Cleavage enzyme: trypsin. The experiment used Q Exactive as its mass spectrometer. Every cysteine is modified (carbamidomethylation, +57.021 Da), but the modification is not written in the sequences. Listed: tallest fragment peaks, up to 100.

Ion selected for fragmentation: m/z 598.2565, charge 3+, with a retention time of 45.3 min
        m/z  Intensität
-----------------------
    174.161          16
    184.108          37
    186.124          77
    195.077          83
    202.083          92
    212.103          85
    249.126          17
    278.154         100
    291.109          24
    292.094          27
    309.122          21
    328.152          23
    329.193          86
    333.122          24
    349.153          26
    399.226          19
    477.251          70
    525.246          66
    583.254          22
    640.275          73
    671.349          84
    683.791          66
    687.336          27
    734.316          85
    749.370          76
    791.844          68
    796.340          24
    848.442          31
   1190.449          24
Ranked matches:
* NPNTSDDDRWDAQMK	99%
Mods: none
Molecular formula: C72H109N23O29S
Calculated monoisotopic mass: 1791.7482 Da
Error: -0.3 ppm
Explained intensity: 47%
Cleavages seen: 7 of 14
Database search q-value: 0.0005
Precursor neutral mass: 1791.748 Da
Stretches of unproven order: N1-P2, D8-D11, A12-Q13, M14-K15
Peak labels:
  184.108 a2
  195.077 b2-NH3
  212.103 b2
  278.154 y2
  309.122 b3-NH3
  477.251 y4
  525.246 y8²⁺
  640.275 y10²⁺
  683.791 y11²⁺
  734.316 y12²⁺